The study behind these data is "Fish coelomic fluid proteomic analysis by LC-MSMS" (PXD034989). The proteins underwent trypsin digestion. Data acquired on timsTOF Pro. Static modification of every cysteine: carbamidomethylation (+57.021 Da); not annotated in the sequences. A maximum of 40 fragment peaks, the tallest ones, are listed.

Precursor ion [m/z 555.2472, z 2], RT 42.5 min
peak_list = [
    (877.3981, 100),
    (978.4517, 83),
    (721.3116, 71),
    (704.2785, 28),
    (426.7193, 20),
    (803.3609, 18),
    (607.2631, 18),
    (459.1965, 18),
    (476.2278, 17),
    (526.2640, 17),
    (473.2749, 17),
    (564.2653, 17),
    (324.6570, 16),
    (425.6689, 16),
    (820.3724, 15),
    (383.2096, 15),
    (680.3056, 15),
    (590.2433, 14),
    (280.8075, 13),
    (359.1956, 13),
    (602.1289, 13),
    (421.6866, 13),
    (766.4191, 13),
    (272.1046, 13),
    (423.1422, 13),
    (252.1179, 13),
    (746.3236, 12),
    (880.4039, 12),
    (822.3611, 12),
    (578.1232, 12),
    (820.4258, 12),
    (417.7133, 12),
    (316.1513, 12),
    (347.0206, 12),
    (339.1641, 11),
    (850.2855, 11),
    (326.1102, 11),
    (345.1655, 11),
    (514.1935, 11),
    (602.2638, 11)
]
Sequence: MTGVNMWDR
Match confidence: 0.99
Chemical formula: C46H72N14O14S2
Monoisotopic mass: 1108.4794 Da
Mass error: +0.4 ppm
Share of listed intensity explained: 51%
Cleavages seen: 6 of 8
Measured neutral mass: 1108.480 Da
Residues whose order the peaks leave open: W7-R9
Interpreted peaks:
m/z 476.2278: y3
m/z 607.2631: y4
m/z 721.3116: y5
m/z 820.3724: y6
m/z 877.3981: y7
m/z 978.4517: y8
m/z 459.1965: y3-NH3
m/z 590.2433: y4-NH3
m/z 704.2785: y5-NH3
m/z 803.3609: y6-NH3
m/z 272.1046: b3-H2O